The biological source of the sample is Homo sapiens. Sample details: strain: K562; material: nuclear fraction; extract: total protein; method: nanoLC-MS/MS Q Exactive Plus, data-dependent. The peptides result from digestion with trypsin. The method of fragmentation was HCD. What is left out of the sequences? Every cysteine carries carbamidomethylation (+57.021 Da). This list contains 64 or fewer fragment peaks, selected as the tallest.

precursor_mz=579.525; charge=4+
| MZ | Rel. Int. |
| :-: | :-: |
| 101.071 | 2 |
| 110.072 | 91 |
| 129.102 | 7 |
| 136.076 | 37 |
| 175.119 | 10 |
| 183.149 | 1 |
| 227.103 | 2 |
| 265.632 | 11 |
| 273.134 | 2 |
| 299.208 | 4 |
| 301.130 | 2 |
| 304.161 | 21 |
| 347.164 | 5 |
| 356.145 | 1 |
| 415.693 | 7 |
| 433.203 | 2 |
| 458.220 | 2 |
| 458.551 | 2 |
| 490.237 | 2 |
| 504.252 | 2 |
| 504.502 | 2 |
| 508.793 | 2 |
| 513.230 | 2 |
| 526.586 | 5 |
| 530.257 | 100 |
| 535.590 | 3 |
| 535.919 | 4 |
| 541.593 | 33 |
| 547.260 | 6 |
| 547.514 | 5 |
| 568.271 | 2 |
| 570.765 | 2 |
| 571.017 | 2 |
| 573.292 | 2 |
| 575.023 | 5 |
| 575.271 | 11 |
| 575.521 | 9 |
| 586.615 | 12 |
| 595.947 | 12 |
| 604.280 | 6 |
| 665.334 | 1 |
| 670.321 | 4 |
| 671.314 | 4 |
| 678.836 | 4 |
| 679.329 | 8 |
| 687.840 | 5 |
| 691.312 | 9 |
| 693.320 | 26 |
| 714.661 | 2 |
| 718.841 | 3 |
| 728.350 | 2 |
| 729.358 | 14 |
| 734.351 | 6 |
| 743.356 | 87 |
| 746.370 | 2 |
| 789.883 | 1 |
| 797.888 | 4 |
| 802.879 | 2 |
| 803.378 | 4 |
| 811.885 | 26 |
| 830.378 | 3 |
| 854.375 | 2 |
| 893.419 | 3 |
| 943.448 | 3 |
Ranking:
#1 EGDRGVITDRGGGSQHYPEER | 90%
Modified residues: none
Explained intensity: 84%
Protein: SAFB-like transcription modulator (SLTM, Q9NWH9)
Location: 931-951
Protein's organism: Homo sapiens
Neutral mass: 2314.071 Da
Assignments:
immonium Q	101.071
immonium H	110.072
immonium Y	136.076
y1	175.119
internal PE	227.103
y4^2	265.632
internal HY-CO	273.134
internal HY	301.130
y2	304.161
y5^2	347.164
internal PEE	356.145
y6^2	415.693
y3	433.203
y12^3	458.220
y12^3 isotope	458.551
y18^4	504.252
y18^4 isotope	504.502
y4-NH3	513.230
y4	530.257
b16^3	541.593
y20^4	547.260
y20^4 isotope	547.514
precursor-H2O^4	575.023
precursor-NH3^4	575.271
precursor-NH3^4 isotope	575.521
b17^3	595.947
b14-H2O^2	670.321
b19^3	671.314
b14^2	679.329
y5	693.320
b15-H2O^2	734.351
b15^2	743.356
b16-H2O^2	802.879
b16-NH3^2	803.378
b16^2	811.885
y6	830.378
b17^2	893.419
b9	943.448